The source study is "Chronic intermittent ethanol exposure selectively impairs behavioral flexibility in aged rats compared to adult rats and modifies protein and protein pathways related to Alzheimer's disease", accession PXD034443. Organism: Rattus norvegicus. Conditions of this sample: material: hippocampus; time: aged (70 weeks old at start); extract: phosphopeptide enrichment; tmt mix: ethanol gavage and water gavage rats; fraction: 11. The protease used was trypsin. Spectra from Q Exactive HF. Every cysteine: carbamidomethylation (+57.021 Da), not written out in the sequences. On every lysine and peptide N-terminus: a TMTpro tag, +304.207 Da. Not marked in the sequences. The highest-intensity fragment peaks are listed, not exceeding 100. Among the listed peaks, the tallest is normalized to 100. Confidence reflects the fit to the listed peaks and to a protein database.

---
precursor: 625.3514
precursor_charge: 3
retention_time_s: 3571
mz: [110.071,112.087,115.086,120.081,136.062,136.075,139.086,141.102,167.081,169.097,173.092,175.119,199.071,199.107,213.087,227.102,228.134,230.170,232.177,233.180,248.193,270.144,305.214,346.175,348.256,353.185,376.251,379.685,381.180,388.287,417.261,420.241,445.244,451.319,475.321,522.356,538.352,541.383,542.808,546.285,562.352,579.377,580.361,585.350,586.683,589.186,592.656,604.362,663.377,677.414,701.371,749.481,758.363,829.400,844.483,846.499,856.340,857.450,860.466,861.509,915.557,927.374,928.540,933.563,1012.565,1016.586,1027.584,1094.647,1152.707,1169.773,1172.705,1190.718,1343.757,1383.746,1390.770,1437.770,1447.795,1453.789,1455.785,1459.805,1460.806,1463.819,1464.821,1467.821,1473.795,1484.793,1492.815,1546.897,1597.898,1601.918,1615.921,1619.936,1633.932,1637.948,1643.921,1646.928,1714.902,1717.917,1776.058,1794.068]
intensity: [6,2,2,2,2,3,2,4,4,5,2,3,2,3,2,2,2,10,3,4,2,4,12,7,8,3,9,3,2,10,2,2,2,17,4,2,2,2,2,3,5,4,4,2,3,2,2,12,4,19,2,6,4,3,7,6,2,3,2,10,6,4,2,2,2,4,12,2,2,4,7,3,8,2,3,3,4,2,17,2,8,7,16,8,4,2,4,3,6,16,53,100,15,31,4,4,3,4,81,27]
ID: AVETRPS[+79.9663]GLQK
Match probability: 99%
Modifications: phosphorylation on S7
Formula: C66[13C]14H139N18[15N]4O26P
Precursor error: +0.2 ppm
Intensity explained: 17%
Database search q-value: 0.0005
Source protein: MAP7 domain-containing protein 1 (Map7d1, A0A8I5ZM56)
Protein positions: 756-766
Species: Rattus norvegicus
Neutral mass: 1873.032 Da
Assignments: [(112.087, "Imm-R-NH3"), (305.214, "whole tag"), (348.256, "a1"), (376.251, "b1"), (451.319, "y1"), (475.321, "b2"), (542.808, "b8-H3PO4(2+)"), (562.352, "y2-NH3"), (579.377, "y2"), (604.362, "b3"), (663.377, "b10-H3PO4(2+)"), (749.481, "y4"), (844.483, "b5-NH3"), (861.509, "b5"), (915.557, "y6-H3PO4"), (1027.584, "b7-H3PO4"), (1172.705, "y8-H3PO4")]